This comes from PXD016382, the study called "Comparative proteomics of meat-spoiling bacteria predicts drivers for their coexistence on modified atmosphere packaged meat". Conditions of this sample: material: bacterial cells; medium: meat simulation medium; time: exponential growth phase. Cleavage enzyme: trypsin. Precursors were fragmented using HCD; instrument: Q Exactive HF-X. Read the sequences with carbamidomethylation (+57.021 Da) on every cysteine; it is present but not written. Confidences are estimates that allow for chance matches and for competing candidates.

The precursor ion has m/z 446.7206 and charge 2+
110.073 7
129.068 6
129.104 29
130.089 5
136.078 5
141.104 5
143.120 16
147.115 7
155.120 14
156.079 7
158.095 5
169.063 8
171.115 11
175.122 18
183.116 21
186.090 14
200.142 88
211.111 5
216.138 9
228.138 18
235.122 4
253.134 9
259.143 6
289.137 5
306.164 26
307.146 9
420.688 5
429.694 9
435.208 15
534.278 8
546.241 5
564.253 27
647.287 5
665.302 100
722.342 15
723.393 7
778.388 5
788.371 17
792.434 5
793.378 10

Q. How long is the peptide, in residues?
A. The peptide is 7 residues long.

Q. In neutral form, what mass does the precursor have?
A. Multiplying (m/z − 1.00728) by 2 gives a neutral mass of 891.427 Da.

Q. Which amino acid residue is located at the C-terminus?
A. R, that is, arginine.

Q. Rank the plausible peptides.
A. NLTEEMR
Estimated probability: 0.99
Could also be: none

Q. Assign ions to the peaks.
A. {"y1": 175.122, "y2": 306.164, "y3": 435.208, "y4": 564.253, "y5": 665.302, "y6": 778.388, "b2": 228.138, "y1-NH3": 158.095, "y2-NH3": 289.137, "y4-H2O": 546.241, "y5-H2O": 647.287, "b2-NH3": 211.111, "a2": 200.142}

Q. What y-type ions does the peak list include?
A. y1, y2, y3, y4, y5 and y6.

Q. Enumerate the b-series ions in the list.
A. b2.

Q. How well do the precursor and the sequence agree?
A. The deviation from the calculated m/z of 446.7133 is +16.4 ppm.

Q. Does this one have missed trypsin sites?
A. No, none.